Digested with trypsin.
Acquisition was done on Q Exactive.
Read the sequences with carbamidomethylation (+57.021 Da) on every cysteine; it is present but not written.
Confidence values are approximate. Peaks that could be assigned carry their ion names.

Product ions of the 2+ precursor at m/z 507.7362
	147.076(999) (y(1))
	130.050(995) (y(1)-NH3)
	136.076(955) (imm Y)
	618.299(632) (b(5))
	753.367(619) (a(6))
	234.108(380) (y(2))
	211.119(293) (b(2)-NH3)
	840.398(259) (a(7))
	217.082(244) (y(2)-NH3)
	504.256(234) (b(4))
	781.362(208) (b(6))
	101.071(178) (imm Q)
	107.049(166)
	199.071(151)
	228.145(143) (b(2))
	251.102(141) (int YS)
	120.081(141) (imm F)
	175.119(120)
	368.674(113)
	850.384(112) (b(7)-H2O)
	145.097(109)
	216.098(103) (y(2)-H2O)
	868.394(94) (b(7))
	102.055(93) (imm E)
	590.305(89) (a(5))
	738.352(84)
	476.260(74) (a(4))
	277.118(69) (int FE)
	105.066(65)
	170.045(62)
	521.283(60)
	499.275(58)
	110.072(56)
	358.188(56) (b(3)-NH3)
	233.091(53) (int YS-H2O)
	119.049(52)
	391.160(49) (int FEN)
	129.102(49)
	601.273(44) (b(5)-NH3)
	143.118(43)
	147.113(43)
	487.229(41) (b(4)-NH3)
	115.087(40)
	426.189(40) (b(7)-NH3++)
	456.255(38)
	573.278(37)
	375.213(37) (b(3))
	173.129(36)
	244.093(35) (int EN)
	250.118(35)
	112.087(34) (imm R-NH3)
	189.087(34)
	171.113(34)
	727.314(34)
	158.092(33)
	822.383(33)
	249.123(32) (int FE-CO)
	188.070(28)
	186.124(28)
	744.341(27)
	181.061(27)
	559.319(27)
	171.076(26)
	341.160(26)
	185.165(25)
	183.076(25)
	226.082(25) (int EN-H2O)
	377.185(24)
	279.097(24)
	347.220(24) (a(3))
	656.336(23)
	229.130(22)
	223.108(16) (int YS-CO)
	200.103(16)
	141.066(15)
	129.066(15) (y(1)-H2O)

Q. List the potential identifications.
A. ARFENYSQ, 0.99